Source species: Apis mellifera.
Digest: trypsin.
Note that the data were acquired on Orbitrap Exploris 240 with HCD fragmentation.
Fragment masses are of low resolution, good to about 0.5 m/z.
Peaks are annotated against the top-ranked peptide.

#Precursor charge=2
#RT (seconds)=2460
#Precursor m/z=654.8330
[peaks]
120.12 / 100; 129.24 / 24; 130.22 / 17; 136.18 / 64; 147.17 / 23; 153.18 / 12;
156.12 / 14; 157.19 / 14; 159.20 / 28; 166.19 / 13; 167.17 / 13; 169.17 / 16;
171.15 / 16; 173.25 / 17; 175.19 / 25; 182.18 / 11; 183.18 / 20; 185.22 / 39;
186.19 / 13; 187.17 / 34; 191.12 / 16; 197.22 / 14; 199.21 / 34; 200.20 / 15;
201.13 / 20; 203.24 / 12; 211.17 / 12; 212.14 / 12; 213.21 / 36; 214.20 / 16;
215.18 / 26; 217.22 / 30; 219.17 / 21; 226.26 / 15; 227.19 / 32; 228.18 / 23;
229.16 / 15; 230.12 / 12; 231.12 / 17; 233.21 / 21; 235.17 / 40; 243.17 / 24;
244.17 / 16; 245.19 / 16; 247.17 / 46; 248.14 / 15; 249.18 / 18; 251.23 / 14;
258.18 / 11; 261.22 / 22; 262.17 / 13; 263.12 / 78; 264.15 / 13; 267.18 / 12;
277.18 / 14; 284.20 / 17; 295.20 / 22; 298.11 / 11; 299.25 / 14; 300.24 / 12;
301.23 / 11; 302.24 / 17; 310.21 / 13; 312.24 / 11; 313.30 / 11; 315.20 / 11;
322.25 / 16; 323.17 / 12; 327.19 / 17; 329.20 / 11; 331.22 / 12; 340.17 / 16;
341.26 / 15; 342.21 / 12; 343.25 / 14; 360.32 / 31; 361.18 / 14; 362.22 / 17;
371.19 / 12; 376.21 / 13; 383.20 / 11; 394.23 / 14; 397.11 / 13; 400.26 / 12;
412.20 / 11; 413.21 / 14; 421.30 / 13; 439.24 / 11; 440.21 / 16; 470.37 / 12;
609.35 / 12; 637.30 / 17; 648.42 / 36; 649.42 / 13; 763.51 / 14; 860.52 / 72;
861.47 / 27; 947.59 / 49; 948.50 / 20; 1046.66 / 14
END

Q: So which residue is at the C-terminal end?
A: R = arginine.

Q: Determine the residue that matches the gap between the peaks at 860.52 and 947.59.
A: Between the peaks lies a gap of 87.07, matching serine (S), for which the residue mass is 87.03.

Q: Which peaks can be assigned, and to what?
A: 175.19: y1; 235.17: a2; 263.12: b2; 322.25: y2; 362.22: b3; 421.30: y3; 648.42: y5; 649.42: y5 iso1; 763.51: y6; 860.52: y7; 861.47: y7 iso1; 947.59: y8; 948.50: y8 iso1; 1046.66: y9

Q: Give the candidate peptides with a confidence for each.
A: FDVSPDNLVFR (confident)

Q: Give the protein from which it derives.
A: 5'-3' exoribonuclease (408840, A0A7M7R598), residues 528 to 538.

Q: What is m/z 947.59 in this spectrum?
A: Ion y8 is the peak at m/z 947.59: the last 8 residues (SPDNLVFR), charge 1+.

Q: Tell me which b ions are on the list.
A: b2 and b3.

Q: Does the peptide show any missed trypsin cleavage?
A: The peptide contains none.